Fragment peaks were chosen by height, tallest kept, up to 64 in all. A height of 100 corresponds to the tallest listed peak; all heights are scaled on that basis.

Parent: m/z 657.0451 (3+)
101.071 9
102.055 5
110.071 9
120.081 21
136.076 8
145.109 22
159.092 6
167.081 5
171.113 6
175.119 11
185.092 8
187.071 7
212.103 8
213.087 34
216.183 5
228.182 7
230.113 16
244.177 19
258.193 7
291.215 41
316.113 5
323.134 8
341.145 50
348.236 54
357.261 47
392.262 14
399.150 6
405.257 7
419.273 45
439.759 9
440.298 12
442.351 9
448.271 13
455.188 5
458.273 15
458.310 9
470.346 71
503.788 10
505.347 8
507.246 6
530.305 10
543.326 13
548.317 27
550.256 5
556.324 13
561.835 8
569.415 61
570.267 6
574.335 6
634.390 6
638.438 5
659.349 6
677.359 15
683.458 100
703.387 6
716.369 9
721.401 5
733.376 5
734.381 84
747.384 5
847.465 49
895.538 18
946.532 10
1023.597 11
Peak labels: 101.071 -> Q immonium, 102.055 -> E immonium, 145.109 -> whole tag, 171.113 -> internal LG, 185.092 -> internal PD-CO, 187.071 -> internal GE, 212.103 -> internal NP, 213.087 -> internal PD, 216.183 -> a_1, 244.177 -> b_1, 291.215 -> y_1, 316.113 -> internal GEE, 341.145 -> internal PDQ, 348.236 -> y_2, 357.261 -> b_2, 419.273 -> y_3, 442.351 -> a_3, 455.188 -> internal NPDQ, 470.346 -> b_3, 530.305 -> y_4-H2O, 548.317 -> y_4, 569.415 -> b_4, 659.349 -> y_5-H2O, 677.359 -> y_5, 683.458 -> b_5, 716.369 -> y_6-H2O, 734.381 -> y_6, 847.465 -> y_7, 895.538 -> b_7, 946.532 -> y_8, 1023.597 -> b_8
Proposed peptides:
1. [+144.1021]-VIIVNPDQVLGEEAGK[+144.1021] | 99%
Calculated monoisotopic mass: 1968.1135 Da; Precursor error: -0.0 ppm; Matched intensity: 75%; Bond coverage: 14 of 15; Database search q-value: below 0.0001; Protein: Cilia- and flagella-associated protein 161 (Cfap161, Q6P8Y0); Organism: Mus musculus; Neutral mass: 1968.113 Da

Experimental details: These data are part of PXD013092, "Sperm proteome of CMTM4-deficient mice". Organism(s): Mus musculus. Digest: trypsin. The data come from Q Exactive.